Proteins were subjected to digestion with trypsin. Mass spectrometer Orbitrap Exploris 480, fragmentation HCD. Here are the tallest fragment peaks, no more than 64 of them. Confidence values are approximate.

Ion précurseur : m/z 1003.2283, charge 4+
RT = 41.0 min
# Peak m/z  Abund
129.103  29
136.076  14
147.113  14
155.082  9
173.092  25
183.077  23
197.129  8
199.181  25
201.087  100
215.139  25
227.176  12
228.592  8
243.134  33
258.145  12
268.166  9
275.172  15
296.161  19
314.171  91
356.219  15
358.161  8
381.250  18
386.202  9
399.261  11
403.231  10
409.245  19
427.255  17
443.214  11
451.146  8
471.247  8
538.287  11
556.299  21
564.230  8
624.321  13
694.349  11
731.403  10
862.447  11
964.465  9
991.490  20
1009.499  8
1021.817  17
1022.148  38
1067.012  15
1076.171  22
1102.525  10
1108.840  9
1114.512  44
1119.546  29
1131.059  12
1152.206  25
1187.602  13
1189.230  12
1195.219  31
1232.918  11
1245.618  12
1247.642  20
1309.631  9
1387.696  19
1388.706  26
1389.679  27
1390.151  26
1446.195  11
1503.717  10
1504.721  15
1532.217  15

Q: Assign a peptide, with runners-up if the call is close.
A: EALIEIDYGDLC[+57.0215]EDLKDAQAEEEIKQEMNTLQQK
Reliability: 99%
Runners-up: none

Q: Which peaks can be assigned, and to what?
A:
147.113  y1
275.172  y2
403.231  y3
731.403  y6
862.447  y7
991.490  y8
1119.546  y9
1247.642  y10
624.321  y10^2
1009.499  y17^2
1067.012  y18^2
1131.059  y19^2
1187.602  y20^2
1309.631  y22^2
1503.717  y25^2
1532.217  y26^2
1021.817  y26^3
1076.171  y27^3
1114.512  y28^3
1152.206  y29^3
1195.219  y30^3
1232.918  y31^3
201.087  b2
314.171  b3
427.255  b4
556.299  b5
964.465  b25^3
129.103  y1-18
258.145  y2-17
386.202  y3-17
1102.525  y9-17
183.077  b2-18
296.161  b3-18
409.245  b4-18
538.287  b5-18
173.092  a2
399.261  a4
197.129  int(TL-18)
199.181  int(LI-28)
215.139  int(TL)
227.176  int(LI)
243.134  int(IE)
356.219  int(LIE)
358.161  int(EID)
451.146  int(DYGD)
471.247  int(IEID)
136.076  imm. Y
1022.148  y26^3 iso1

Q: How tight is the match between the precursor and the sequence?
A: The error is +0.5 ppm relative to the theoretical m/z of 1003.2278.

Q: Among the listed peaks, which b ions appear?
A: b2, b3, b4, b5 and b25.

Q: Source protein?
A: Structural maintenance of chromosomes protein 1A (SMC1A, Q14683), residues 976 to 1009.